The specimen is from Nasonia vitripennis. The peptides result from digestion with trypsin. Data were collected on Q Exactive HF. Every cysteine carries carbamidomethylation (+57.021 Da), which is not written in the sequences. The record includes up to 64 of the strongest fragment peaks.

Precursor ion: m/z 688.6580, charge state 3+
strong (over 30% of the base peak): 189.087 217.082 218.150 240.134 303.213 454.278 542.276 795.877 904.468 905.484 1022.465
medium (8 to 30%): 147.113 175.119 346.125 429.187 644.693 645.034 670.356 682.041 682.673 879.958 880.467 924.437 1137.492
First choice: SEEKPVEKN(deam)GTEETSAEAK, probability 90%
Precursor mass error: -1.0 ppm | Explained intensity: 35% | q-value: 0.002 | Protein's organism: Nasonia vitripennis | Order not fixed by the main ion series: S1-E2, P5-K8, G10-E17
Interpreted peaks:
147.113: y1
189.087: a2
217.082: b2
218.150: y2
346.125: b3
795.877: y15^2
1022.465: y10
1137.492: y11